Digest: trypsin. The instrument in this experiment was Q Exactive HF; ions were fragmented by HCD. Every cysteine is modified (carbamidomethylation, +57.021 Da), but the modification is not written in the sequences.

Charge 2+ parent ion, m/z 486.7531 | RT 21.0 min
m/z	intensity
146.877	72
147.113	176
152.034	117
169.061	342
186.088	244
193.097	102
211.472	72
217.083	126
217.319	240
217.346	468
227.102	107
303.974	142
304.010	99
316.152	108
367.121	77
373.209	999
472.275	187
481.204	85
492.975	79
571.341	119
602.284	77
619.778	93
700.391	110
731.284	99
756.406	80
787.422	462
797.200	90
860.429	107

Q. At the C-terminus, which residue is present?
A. K, lysine.

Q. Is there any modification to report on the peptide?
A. None to report.

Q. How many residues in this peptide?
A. Length: 9 residues.

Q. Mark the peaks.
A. 147.11: y_1, 373.21: y_3, 472.28: y_4, 571.34: y_5, 700.39: y_6, 787.42: y_7, 186.09: b_2, 169.06: b_2-NH3, 217.08: internal SE, 227.10: internal PE, 316.15: internal SEV

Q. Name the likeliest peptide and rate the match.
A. GQSEVVPEK [99%]